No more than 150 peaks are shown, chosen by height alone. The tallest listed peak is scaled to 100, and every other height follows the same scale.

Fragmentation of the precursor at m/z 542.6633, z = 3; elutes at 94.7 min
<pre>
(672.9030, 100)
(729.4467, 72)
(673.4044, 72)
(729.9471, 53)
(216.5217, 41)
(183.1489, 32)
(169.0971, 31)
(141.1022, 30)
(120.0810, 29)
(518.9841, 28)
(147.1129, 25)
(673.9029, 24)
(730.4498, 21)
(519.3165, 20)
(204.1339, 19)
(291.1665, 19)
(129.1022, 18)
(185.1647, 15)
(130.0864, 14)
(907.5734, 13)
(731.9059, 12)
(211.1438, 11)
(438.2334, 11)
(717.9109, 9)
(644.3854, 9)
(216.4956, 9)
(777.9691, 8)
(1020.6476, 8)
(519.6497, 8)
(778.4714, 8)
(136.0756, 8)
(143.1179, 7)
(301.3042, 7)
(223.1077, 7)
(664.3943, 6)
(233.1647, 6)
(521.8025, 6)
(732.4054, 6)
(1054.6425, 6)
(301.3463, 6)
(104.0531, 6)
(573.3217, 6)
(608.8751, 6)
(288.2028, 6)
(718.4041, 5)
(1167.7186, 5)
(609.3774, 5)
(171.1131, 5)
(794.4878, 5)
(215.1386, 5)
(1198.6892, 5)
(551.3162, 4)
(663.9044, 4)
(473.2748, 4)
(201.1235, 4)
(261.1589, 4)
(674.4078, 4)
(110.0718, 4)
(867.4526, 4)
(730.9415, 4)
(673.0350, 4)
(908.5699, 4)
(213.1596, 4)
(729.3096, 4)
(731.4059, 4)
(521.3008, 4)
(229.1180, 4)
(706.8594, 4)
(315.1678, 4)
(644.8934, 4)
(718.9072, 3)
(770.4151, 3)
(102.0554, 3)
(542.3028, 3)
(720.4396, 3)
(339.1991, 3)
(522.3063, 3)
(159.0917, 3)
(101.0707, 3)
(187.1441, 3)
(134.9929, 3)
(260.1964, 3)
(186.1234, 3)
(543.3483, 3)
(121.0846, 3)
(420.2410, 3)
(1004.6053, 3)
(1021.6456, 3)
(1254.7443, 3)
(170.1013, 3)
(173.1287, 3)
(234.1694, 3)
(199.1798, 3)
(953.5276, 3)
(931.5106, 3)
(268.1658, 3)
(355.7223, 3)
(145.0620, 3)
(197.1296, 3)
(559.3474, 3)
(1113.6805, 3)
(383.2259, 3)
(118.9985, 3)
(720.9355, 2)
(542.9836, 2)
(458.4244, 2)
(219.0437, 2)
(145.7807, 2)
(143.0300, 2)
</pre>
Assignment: APLGASPRLVLLFSGK
Confidence: almost certain, 99%
PTMs: none | Explained intensity: 70% | Backbone bonds with an ion: 11 of 15 | Measured neutral mass: 1624.968 Da | Stretches of unproven order: S6-V10
Assignments:
- y1, 147.11
- y2, 204.13
- y3, 291.17
- y4, 438.23
- y5, 551.32
- y6, 664.39
- y11++, 608.88
- y12++, 644.39
- y13++, 672.90
- y14++, 729.45
- y15++, 777.97
- y15+++, 518.98
- b2, 169.10
- b4, 339.20
- y1-H2O, 129.10
- y1-NH3, 130.09
- y2-H2O, 186.12
- y13-H2O++, 663.90
- y14-H2O++, 720.44
- b10-NH3++, 473.27
- a2, 141.10
- internal-LG-CO, 143.12
- internal-SG, 145.06
- internal-LG, 171.11
- internal-PL-CO, 183.15
- internal-LV-CO, 185.16
- internal-PL, 211.14
- internal-LV, 213.16
- internal-LF-CO, 233.16
- internal-LF, 261.16
- internal-PLG, 268.17
- imm(F), 120.08
- imm(F) isotope, 121.08
- b2 isotope, 170.10
- y15+++ isotope, 519.32
- y15+++ 2nd isotope, 519.65
- y11++ isotope, 609.38
- y13++ isotope, 673.40
- y13++ 2nd isotope, 673.90
- y13++ 3rd isotope, 674.41
- y14-H2O++ isotope, 720.94
- y14++ isotope, 729.95
- y14++ 2nd isotope, 730.45
- y15++ isotope, 778.47

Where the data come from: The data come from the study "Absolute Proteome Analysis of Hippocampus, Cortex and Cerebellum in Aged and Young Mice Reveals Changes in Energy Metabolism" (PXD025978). The sample was taken from Mus musculus. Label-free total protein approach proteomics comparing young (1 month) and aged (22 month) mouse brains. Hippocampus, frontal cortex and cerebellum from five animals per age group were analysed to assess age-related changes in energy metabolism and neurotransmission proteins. Conditions of this sample: strain: C57BL/10J; extract: SDS lysate, MED FASP LysC and trypsin digest. The protein sample was treated with trypsin for digestion. The peptide ions were fragmented by HCD; the mass spectrometer was Q Exactive HF.